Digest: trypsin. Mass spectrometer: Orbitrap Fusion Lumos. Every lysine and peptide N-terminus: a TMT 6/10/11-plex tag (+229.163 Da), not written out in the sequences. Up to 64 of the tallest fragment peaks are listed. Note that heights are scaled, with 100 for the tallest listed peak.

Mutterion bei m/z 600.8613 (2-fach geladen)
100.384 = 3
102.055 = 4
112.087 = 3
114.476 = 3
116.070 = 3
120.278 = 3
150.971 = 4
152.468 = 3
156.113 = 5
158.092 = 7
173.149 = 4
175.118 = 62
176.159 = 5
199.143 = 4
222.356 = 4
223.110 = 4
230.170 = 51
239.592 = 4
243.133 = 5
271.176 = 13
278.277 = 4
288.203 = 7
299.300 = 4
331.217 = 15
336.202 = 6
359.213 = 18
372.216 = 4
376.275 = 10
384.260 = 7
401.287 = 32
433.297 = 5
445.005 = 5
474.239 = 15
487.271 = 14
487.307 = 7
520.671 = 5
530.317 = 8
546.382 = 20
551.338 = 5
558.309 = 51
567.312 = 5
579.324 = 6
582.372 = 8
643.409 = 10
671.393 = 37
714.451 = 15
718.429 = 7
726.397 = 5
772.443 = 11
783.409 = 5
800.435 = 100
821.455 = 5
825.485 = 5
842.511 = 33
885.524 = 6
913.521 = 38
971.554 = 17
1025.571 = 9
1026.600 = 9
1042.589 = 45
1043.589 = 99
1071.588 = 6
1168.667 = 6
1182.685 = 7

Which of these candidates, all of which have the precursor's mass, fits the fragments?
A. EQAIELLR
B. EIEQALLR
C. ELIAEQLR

A
Match counts for b and y ions: 13 for A, 8 for B and 6 for C.

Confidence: 0.99
Fragment annotation: [(102.055, "imm E"), (112.087, "imm R-NH3"), (158.092, "y1-NH3"), (175.118, "y1"), (230.170, "cleaved tag"), (243.133, "internal-IE"), (271.176, "y2-NH3"), (288.203, "y2"), (331.217, "a1"), (359.213, "b1"), (384.260, "y3-NH3"), (401.287, "y3"), (487.271, "b2"), (530.317, "a3"), (558.309, "b3"), (643.409, "y5"), (671.393, "b4"), (714.451, "y6"), (772.443, "a5"), (783.409, "b5-NH3"), (800.435, "b5"), (825.485, "y7-NH3"), (842.511, "y7"), (885.524, "a6"), (913.521, "b6"), (1026.600, "b7")]